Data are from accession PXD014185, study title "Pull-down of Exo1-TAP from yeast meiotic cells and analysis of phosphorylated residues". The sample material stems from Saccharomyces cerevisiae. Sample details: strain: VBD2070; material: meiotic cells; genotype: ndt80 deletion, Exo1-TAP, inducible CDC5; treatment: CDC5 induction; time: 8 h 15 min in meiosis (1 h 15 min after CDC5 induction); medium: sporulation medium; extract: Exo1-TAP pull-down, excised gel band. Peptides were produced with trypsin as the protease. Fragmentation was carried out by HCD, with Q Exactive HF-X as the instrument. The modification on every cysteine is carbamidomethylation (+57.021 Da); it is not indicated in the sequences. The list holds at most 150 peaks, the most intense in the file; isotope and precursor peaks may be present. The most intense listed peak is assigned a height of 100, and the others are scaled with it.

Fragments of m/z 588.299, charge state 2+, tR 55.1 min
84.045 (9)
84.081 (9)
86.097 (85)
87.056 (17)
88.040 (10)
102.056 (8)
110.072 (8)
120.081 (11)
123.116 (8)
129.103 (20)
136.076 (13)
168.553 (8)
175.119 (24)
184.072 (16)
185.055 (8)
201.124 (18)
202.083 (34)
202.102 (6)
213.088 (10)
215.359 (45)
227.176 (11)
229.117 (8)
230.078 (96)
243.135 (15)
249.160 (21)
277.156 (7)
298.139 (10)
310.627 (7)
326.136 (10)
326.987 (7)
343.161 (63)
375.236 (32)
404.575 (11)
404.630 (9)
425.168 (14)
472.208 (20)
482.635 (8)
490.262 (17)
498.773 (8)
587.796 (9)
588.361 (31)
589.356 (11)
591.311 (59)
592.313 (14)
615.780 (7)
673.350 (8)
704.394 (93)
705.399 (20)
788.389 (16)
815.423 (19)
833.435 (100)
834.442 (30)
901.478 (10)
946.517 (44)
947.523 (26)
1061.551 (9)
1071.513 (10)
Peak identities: 84.045: immonium E-H2O, 86.097: immonium L/I, 87.056: a1+, 88.040: immonium D, 102.056: immonium E, 175.119: y1+, 201.124: internal LS, 202.083: a2+, 229.117: internal DL, 230.078: b2+, 243.135: internal LE, 326.136: b3-NH3+, 343.161: b3+, 375.236: y3+, 472.208: b4+, 490.262: y4+, 591.311: y5+, 592.313: y5+ isotope, 704.394: y6+, 705.399: y6+ isotope, 815.423: y7-H2O+, 833.435: y7+, 834.442: y7+ isotope, 946.517: y8+, 947.523: y8+ isotope, 1061.551: y9+
Proposed sequence: NDLELTDLSR (confidence 0.99)
PTMs: none
Monoisotopic mass: 1174.5830 Da
Intensity explained: 70%
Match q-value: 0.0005
Precursor neutral mass: 1174.583 Da
Order taken from the database: L8-S9